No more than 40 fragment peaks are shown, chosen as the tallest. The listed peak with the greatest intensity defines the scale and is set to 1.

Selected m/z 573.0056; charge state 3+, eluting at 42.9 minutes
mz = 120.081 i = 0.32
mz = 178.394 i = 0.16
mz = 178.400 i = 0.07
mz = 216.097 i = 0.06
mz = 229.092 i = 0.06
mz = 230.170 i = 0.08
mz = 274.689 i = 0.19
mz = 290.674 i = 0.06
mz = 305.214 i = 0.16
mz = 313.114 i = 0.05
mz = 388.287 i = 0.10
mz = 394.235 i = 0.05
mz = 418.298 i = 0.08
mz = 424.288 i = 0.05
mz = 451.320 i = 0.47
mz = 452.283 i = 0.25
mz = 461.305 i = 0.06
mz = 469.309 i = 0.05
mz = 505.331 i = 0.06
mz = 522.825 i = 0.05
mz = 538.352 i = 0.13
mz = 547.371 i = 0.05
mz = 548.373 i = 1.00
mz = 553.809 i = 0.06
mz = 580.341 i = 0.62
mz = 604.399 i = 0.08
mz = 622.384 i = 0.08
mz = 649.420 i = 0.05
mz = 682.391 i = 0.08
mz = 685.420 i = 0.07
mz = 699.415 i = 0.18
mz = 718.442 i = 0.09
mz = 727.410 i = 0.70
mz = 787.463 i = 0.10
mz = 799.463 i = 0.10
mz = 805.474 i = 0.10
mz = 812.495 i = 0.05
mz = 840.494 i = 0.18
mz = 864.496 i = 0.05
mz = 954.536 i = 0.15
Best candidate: [+304.2071]-FQFLNNTPK[+304.2071] - 99%
Theoretical neutral mass: 1715.9856 Da; Error: +5.5 ppm; Share of listed intensity explained: 71%; Bond coverage: 8 of 8; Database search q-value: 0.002; Protein match: Mitochondrial MYO2 receptor-related protein 1 (MMR1, Q06324); Protein positions: 87-95; Neutral mass: 1715.995 Da; Order not shown by the fragments: none
Assignments: 548.373 (y2), 727.410 (b3), 580.341 (b2), 451.320 (y1), 120.081 (immonium F), 452.283 (b1), 274.689 (y2 2+), 699.415 (a3), 840.494 (b4), 305.214 (cleaved tag), 954.536 (b5), 229.092 (int. NN), 216.097 (int. NT), 812.495 (a4), 424.288 (a1), 649.420 (y3)

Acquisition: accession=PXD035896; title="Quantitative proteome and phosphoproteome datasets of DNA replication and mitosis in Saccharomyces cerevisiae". The origin of the sample is Saccharomyces cerevisiae. Sample conditions: strain: W303; material: cells; genotype: wild type; medium: YEPD (yeast extract, peptone, glucose); method: TMT isobaric labelling. Proteolysis was carried out with trypsin. Fragmentation mode: HCD.